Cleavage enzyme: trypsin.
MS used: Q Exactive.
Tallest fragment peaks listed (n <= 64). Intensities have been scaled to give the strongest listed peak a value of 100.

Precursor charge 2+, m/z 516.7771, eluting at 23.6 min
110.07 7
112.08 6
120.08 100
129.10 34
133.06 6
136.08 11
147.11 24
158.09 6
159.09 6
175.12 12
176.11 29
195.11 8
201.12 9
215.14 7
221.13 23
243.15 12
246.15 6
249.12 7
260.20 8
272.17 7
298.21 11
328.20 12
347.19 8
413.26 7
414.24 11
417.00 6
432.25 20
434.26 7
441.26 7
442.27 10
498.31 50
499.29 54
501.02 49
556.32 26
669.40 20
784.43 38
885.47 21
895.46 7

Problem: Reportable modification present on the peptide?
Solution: No reportable modification.

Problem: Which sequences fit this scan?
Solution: FTDINAVRP
Confidence in the match: very strong, 99%
Close rivals: none found

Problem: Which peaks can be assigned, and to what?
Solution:
| m/z | ion |
|---|---|
| 120.08 | imm. F |
| 221.13 | a2+ |
| 249.12 | b2+ |
| 272.17 | y2+ |
| 441.26 | int(NAVR) |
| 442.27 | y4+ |
| 556.32 | y5+ |
| 669.40 | y6+ |
| 784.43 | y7+ |
| 885.47 | y8+ |

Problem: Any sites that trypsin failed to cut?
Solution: Zero.

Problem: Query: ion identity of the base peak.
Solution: m/z 120.08 represents imm. F, namely the immonium ion of phenylalanine.